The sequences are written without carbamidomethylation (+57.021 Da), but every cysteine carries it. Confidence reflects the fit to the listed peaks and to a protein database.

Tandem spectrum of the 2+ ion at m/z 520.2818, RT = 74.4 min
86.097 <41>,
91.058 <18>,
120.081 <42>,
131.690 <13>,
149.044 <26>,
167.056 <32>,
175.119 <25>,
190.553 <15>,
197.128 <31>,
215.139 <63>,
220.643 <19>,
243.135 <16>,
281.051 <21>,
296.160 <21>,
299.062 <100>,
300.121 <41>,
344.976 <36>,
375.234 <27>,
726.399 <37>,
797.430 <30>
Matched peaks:
a2: 215.139
imm(F): 120.081
imm(L/I): 86.097
y6: 726.399
y7: 797.430
y3: 375.234
y1: 175.119
b3-H2O: 296.160
b2: 243.135
Likeliest peptide: ELAGFFSIR
Estimated probability: 99%
Modified residues: none | Calculated mass: 1038.5498 Da | Matched intensity: 46% | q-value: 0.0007 | Source protein: Membrane protein (SP_0858, A0A0H2UPL7) | Protein positions: 104-112

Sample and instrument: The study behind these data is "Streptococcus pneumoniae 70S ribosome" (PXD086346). Taxonomy: Streptococcus pneumoniae TIGR4. The sample: strain: TIGR4; material: purified 70S ribosome; genotype: wild type; extract: in-gel trypsin digest, three gel slices. The peptides come from proteins digested with trypsin. These spectra were measured on Q Exactive HF.